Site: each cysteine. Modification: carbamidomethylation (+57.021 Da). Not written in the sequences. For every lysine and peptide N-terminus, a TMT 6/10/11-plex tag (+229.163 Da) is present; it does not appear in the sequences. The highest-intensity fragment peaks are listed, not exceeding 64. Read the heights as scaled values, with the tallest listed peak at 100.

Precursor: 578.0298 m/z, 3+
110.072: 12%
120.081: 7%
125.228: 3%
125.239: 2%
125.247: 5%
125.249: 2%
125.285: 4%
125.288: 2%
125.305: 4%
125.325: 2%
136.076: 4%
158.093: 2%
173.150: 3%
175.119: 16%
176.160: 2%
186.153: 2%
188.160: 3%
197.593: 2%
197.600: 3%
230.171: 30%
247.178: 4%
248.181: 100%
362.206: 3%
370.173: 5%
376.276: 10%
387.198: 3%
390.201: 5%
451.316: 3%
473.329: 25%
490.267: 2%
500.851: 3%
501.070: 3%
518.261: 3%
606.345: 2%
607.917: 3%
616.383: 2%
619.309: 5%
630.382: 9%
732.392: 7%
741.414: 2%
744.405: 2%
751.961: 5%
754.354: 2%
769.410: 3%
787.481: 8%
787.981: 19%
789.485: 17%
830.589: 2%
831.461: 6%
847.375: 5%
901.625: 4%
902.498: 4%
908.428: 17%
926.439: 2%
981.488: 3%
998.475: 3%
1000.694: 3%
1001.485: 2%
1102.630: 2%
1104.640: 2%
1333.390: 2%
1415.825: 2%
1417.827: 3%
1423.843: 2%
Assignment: CQTLVAKPK (99%)
Chemical formula: C69[13C]12H141N16[15N]3O19S | Theoretical neutral mass: 1731.0685 Da | Precursor error: -0.6 ppm | Matched intensity: 29% | Bond coverage: 8 of 8 | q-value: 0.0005
Peaks accounted for:
ion	m/z
y1	376.276
y2	473.329
y3	830.589
y4	901.625
y4(2+)	451.316
y5	1000.694
y5(2+)	500.851
y7(2+)	607.917
b1	390.201
b2	518.261
b3	619.309
b4	732.392
b5	831.461
b6	902.498
b7(2+)	630.382
a1	362.206
a2	490.267
cleaved tag	230.171

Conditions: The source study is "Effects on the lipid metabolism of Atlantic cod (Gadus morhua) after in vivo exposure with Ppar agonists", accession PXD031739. This sample is of Gadus morhua origin. Sample conditions: material: liver. The enzyme used for digestion was trypsin. Measured on Q Exactive (HCD).